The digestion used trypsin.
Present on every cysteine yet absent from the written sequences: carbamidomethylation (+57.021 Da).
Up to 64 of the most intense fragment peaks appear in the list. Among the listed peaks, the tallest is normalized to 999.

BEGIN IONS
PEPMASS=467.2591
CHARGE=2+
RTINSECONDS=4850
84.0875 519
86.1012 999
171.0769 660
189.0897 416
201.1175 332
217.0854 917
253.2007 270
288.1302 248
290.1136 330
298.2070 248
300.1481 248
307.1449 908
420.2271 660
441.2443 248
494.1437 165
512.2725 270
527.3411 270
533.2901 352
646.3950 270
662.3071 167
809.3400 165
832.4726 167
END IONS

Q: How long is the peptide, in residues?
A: 8 residues.

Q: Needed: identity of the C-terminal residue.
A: That is lysine (K).

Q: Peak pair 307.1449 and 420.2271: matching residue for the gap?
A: Peak-to-peak difference 113.0822; matches leucine or isoleucine (L/I), residue mass 113.0841.

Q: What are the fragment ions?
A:
ion	m/z
y(2) +CK	307.14
y(3) +L	420.23
y(5) +LI	646.40
y(7) +DA	832.47
b(2) +TD	217.09
y(2)-NH3	290.11
a(2)	189.09

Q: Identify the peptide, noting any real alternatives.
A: TDALILCK (prob. 99%)

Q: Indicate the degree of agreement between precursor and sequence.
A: Theory gives m/z 467.2573; the error is then +3.8 ppm.

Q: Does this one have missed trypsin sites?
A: No missed sites.